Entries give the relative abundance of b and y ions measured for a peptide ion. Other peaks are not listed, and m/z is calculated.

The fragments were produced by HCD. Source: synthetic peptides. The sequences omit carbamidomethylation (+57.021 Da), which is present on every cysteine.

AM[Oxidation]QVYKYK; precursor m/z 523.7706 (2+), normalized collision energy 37
147.113 919 y1
219.080 579 b2
310.176 999 y2
347.138 440 b3
414.734 50 y6++
438.271 509 y3
446.207 160 b4
488.252 170 y7++
601.334 989 y4
700.403 739 y5
828.461 679 y6
900.428 70 b7

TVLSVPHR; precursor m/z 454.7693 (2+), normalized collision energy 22
175.119 40 y1
201.123 599 b2
314.207 100 b3
354.711 320 y6++
401.239 40 b4
404.245 40 y7++
409.231 410 y3
500.308 10 b5
508.299 90 y4
595.331 470 y5
708.415 999 y6

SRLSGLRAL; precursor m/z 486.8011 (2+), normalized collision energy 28
132.102 500 y1
385.735 749 b7++
421.254 250 b8++
616.378 749 y6
729.462 999 y7

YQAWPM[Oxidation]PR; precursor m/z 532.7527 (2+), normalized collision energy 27
175.119 10 y1
258.634 30 y4++
272.172 40 y2
292.129 579 b2
351.673 20 y5++
363.166 360 b3
419.207 20 y3
451.221 40 y7++
516.260 739 y4
549.246 40 b4
702.339 310 y5
773.376 999 y6
901.435 40 y7

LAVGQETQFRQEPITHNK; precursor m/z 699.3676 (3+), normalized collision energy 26
147.113 20 y1
185.128 360 b2
261.156 30 y2
284.197 60 b3
341.218 20 b4
398.215 30 y3
499.262 30 y4
561.804 30 y9++
635.339 50 y10++
699.367 270 b7
709.399 100 y6
749.892 140 y12++
814.413 240 y13++
878.442 150 y14++
906.953 999 y15++
956.487 579 y16++
992.006 180 y17++